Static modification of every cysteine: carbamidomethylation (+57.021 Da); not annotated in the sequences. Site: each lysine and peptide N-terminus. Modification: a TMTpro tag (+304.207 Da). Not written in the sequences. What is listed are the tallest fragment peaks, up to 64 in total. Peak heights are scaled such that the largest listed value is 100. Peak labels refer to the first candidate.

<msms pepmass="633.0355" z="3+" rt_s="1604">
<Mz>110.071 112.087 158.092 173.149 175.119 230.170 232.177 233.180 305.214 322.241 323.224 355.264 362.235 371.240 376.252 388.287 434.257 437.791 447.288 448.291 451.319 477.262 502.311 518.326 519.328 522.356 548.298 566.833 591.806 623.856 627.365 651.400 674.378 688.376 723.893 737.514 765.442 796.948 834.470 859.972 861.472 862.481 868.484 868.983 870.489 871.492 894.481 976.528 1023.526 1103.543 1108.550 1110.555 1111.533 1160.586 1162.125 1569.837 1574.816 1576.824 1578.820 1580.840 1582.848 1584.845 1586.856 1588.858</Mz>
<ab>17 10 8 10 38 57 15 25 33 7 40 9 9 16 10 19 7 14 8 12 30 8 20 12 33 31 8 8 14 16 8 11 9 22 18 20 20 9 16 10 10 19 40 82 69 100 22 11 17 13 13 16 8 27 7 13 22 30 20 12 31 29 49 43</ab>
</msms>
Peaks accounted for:
451.32: y1+ +K
522.36: y2+ +A
651.40: y3+ +E
765.44: y4+ +N
894.48: y5+ +E
1023.53: y6+ +E
1160.59: y7+ +H
737.51: b1+ +K
437.79: b2++ +H
502.31: b3++ +E
566.83: b4++ +E
623.86: b5++ +N
688.38: b6++ +E
723.89: b7++ +A
627.37: parent-NH3+++
110.07: imm H
305.21: whole tag
Putative peptide: KHEENEAK (0.99)
Mods: only the fixed ones | Elemental formula: C64[13C]21H140N16[15N]6O25 | Theoretical neutral mass: 1896.0887 Da | Share of listed intensity explained: 24% | Bond coverage: 7 of 7 | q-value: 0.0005 | From protein: Early endosome antigen 1 (EEA1, Q15075) | Residues: 1231-1238 | Protein's organism: Homo sapiens | Neutral mass: 1896.085 Da

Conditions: The biological source of the sample is Homo sapiens. Enzyme used for proteolysis: trypsin. How were the spectra acquired? On Orbitrap Exploris 480, using HCD.